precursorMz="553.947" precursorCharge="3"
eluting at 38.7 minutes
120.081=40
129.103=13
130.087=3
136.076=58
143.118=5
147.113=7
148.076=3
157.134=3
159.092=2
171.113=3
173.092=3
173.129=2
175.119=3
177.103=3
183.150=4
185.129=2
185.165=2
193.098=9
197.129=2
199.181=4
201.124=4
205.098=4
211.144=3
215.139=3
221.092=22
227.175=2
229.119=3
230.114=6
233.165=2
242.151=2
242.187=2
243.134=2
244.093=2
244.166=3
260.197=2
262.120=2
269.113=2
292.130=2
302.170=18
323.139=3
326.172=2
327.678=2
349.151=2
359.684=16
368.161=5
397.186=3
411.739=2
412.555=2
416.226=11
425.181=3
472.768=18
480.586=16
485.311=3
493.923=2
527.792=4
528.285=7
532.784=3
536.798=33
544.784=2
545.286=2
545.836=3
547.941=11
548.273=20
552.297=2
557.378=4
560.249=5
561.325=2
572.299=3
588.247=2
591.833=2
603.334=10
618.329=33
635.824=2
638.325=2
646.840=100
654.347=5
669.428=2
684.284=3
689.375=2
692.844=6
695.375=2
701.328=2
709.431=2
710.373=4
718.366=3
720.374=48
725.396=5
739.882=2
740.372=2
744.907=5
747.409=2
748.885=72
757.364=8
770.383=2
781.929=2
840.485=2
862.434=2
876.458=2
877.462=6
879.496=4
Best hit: YGFGYQLLDGGRTGR
Conf.: 99%
PTMs: none | Calculated mass: 1658.8165 Da | Observed mass: 1658.819 Da | Residues the ladder does not order: G10-G14
Ions assigned:
120.081 → immonium F
136.076 → immonium Y
175.119 → y1
177.103 → int(GF-CO)
193.098 → a2
199.181 → int(LL-CO)
201.124 → int(LD-CO)
205.098 → int(GF)
221.092 → b2
227.175 → int(LL)
229.119 → int(LD)
242.151 → int(QL)
262.120 → int(GFG)
292.130 → int(YQ)
302.170 → y6++
349.151 → int(GYQ)
359.684 → y7++
368.161 → b3
397.186 → a4
416.226 → y8++
425.181 → b4
472.768 → y9++
480.586 → y13+++
527.792 → y10-H2O++
528.285 → y10-NH3++
536.798 → y10++
547.941 → precursor-H2O+++
548.273 → precursor-NH3+++
560.249 → a5
588.247 → b5
603.334 → y6
618.329 → y11++
638.325 → y12-NH3++
646.840 → y12++
701.328 → y7-NH3
718.366 → y7
720.374 → y13++
739.882 → y14-H2O++
740.372 → y14-NH3++
748.885 → y14++

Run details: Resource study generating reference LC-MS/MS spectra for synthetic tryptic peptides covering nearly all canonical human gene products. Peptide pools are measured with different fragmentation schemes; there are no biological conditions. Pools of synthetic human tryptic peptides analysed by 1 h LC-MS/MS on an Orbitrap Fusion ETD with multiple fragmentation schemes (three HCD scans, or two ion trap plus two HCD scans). Conditions of this sample: run type: standard. Fragmentation technique: HCD. Source: synthetic peptides.